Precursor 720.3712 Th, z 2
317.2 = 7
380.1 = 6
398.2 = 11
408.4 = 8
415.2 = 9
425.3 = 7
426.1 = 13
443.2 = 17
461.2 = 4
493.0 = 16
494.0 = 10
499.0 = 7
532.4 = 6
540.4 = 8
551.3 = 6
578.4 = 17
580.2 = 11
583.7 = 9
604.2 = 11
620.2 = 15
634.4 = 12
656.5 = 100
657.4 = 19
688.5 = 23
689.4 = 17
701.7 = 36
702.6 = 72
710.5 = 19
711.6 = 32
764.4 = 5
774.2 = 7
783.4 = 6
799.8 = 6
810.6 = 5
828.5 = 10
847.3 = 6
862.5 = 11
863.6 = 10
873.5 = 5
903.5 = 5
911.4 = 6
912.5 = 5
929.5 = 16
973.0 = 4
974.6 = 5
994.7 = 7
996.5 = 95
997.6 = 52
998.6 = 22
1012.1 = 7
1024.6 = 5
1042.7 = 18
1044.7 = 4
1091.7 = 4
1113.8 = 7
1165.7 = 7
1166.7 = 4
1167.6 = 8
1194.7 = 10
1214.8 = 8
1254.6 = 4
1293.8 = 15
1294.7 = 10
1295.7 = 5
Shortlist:
1. GAPTALTIDSSSAVK with a sodium ion in place of a proton (+21.982 Da) (unlocalised) [high]
Peaks accounted for: 656.5 [y13++] | 711.6 [precursor-H2O++] | 1042.7 [y10] | 578.4 [y6] | 929.5 [y9] | 1293.8 [b14 or y13-H2O] | 398.2 [b5] | 862.5 [b9] | 1194.7 [b13] | 828.5 [y8] | 1214.8 [y12] | 1113.8 [y11] | 317.2 [y3] | 380.1 [b5-H2O] | 911.4 [y9-H2O] | 1024.6 [y10-H2O] | 810.6 [y8-H2O]

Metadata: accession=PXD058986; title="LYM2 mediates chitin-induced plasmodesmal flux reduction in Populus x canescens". The sample was obtained from Populus tremula x Populus alba. Proteolysis: trypsin. Which instrument? LTQ Orbitrap Velos. Low-resolution MS/MS; allow 0.5 m/z on fragment masses.